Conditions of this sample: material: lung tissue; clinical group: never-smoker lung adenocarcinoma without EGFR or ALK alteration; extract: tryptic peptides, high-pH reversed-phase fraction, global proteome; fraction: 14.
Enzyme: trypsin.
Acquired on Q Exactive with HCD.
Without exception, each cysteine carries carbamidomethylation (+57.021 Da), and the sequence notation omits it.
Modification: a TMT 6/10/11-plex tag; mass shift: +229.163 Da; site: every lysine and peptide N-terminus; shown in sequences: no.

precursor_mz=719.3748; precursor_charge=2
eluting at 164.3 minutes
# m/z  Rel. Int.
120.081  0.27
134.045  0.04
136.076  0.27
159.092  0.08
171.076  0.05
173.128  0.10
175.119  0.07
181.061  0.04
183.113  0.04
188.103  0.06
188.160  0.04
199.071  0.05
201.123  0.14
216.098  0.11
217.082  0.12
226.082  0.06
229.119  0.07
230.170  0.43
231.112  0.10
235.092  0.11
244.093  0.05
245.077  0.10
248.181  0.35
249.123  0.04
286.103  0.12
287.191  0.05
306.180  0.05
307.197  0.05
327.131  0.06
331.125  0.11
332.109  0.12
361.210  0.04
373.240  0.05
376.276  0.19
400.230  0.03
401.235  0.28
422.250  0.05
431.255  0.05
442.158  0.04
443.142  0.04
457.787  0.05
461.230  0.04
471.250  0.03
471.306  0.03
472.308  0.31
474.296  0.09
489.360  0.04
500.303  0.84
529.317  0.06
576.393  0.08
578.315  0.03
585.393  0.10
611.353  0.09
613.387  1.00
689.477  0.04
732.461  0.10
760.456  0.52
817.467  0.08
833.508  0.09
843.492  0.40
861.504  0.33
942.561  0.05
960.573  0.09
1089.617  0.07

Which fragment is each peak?
134.045 (y(1) +D), 235.092 (y(2) +T), 287.191 (b(1) +G), 401.235 (b(2) +N), 500.303 (b(3) +V), 613.387 (b(4) +L), 760.456 (b(5) +F), 861.504 (b(6) +T), 960.573 (b(7) +V), 1089.617 (b(8) +E), 217.082 (y(2)-H2O), 331.125 (y(3)-H2O), 332.109 (y(3)-NH3), 843.492 (b(6)-H2O), 942.561 (b(7)-H2O), 373.240 (a(2)), 472.308 (a(3)), 585.393 (a(4)), 732.461 (a(5)), 833.508 (a(6)), 173.128 (internal TV-CO), 183.113 (internal TV-H2O), 188.103 (internal NT-CO), 201.123 (internal TV), 216.098 (internal NT), 226.082 (internal EN-H2O), 229.119 (internal VE), 231.112 (internal FT-H2O), 244.093 (internal EN), 249.123 (internal FT), 120.081 (Imm-F), 230.170 (whole tag)

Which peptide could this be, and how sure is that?
1. GNVLFTVENTD (confident, 99%)

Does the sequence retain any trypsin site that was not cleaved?
No site was missed.

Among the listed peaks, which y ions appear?
y1 and y2.